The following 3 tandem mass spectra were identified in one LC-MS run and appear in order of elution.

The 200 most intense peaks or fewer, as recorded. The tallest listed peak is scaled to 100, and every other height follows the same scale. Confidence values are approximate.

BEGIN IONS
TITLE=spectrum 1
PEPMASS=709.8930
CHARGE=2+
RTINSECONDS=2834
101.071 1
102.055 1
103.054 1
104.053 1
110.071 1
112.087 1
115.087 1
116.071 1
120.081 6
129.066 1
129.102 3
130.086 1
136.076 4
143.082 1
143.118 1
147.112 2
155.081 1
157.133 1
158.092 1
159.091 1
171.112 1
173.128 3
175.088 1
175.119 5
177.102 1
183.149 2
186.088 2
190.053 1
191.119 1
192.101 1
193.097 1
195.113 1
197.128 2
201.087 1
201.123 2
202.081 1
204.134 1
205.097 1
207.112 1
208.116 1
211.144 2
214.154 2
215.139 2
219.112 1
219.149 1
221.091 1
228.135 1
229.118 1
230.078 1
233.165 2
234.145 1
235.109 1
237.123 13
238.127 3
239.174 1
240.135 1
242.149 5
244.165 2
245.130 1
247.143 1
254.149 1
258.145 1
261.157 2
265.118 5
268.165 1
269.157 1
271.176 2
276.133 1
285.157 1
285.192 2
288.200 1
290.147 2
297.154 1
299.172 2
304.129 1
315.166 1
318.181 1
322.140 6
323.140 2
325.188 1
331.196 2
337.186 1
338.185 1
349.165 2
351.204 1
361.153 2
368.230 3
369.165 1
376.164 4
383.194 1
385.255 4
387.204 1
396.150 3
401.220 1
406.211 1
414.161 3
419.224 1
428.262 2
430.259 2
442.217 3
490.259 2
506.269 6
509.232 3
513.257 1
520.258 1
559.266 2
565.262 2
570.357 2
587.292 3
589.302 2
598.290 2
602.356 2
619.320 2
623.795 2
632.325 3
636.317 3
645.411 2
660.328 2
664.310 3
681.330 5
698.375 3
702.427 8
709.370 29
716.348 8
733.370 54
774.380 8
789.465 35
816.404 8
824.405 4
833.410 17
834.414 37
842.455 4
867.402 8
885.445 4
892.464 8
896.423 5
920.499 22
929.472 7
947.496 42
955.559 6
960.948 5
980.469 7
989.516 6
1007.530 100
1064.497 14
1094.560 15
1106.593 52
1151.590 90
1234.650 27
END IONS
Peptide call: LAGAVSMSGFLPLR
Match probability: 99%
PTMs: none
Elemental formula: C64H107N17O17S
Calculated mass: 1417.7752 Da
Fragment assignments:
- y1, 175.119
- y2, 288.200
- y3, 385.255
- y5, 645.411
- y6, 702.427
- y7, 789.465
- y8, 920.499
- y9, 1007.530
- y10, 1106.593
- y12, 1234.650
- b3, 242.149
- b9, 774.380
- y1-NH3, 158.092
- y2-NH3, 271.176
- y3-NH3, 368.230
- y9-H2O, 989.516
- a2, 157.133
- a3, 214.154
- internal-GAV, 228.135
- internal-AVS-H2O, 240.135
- internal-AVS, 258.145
- internal-AGAV, 299.172
- internal-GAVS, 315.166
- internal-GFL, 318.181
- immonium M, 104.053
- immonium R-NH3, 112.087
- immonium F, 120.081

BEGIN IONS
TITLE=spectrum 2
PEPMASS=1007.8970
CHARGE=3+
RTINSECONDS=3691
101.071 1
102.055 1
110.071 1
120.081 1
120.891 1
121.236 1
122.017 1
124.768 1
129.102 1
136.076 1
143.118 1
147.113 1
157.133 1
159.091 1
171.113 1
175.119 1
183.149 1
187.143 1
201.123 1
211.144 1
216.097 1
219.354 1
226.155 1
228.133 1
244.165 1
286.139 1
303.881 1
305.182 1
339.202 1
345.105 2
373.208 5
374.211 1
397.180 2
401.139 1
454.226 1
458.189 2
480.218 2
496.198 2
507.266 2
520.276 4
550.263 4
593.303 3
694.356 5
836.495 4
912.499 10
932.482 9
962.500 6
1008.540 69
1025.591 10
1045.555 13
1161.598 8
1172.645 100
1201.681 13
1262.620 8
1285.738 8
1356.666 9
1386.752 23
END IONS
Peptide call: TDGKLVQIGIPGGNATITLPLQDIVFGQR
Match probability: 90%
PTMs: none
Elemental formula: C135H225N37O41
Calculated mass: 3020.6659 Da
Fragment assignments:
- y1, 175.119
- y4, 507.266
- y8, 962.500
- y10, 1172.645
- y11, 1285.738
- y12, 1386.752
- b9, 912.499
- b10, 1025.591
- internal-IG-CO, 143.118
- internal-IG, 171.113
- internal-IP-CO, 183.149
- internal-IP, 211.144
- internal-VQ, 228.133
- internal-PLQ, 339.202
- internal-PGGNA, 397.180
- internal-PLQD, 454.226
- immonium Q, 101.071
- immonium F, 120.081

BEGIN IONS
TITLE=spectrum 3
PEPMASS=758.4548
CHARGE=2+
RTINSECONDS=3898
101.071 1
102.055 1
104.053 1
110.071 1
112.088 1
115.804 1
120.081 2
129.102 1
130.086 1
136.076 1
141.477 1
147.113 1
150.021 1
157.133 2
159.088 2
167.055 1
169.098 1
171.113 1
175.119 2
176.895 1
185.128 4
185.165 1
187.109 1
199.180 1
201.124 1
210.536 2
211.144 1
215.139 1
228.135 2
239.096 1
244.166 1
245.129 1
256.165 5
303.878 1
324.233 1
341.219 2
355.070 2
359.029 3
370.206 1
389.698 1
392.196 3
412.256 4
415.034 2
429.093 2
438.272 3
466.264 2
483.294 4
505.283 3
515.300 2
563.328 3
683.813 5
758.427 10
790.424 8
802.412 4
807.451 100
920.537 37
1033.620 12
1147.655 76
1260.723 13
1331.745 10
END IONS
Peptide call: ALAINLLPFFLQR
Match probability: 99%
PTMs: none
Elemental formula: C74H118N18O16
Calculated mass: 1514.8973 Da
Fragment assignments:
- y1, 175.119
- y4, 563.328
- y6, 807.451
- y7, 920.537
- y8, 1033.620
- y9, 1147.655
- b2, 185.128
- b3, 256.165
- b5, 483.294
- y6-NH3, 790.424
- b5-NH3, 466.264
- a2, 157.133
- internal-LP, 211.144
- internal-IN, 228.135
- internal-PF, 245.129
- internal-INL, 341.219
- internal-PFF, 392.196
- internal-LAIN, 412.256
- internal-NLLP, 438.272
- internal-LPFF, 505.283
- immonium Q, 101.071
- immonium R-NH3, 112.088
- immonium F, 120.081

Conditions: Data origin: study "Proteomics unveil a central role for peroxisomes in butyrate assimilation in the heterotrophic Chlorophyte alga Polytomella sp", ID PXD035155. Organism of origin: Polytomella sp. SAG 198.80. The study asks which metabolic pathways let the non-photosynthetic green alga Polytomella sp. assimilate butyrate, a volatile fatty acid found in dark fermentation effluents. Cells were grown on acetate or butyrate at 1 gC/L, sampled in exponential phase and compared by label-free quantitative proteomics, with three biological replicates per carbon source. The sample: strain: SAG 198.80; material: cells; medium: HBP medium with butyrate (1 gC/L); time: exponential growth phase. Digested with trypsin. Spectra were acquired on Q Exactive HF.